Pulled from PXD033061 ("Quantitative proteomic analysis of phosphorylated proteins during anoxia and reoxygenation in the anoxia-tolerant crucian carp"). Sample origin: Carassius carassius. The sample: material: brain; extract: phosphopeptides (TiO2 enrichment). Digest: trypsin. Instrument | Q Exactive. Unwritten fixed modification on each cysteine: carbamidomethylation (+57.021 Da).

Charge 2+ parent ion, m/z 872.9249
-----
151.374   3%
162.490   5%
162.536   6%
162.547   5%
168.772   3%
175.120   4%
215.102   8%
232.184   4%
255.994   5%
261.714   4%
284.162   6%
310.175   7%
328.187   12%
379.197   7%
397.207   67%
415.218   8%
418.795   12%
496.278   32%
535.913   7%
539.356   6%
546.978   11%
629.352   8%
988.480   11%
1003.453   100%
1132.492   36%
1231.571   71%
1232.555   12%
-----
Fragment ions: 175.120 = y1 | 1003.453 = y8 | 1132.492 = y9 | 1231.571 = y10 | 215.102 = b2 | 328.187 = b3 | 415.218 = b4 | 310.175 = b3-18 | 397.207 = b4-18 | 496.278 = b5-18
Best match: [Acetyl]-ATLSVVEPQEMEVDR (confidence 99%)
Mods: acetylation on the N-terminus
Molecular formula: C73H121N19O28S
Intensity explained: 75%
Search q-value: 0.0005
From protein: Protein phosphatase 1 regulatory subunit 7 (LOC113115463, A0A6P6R0A6)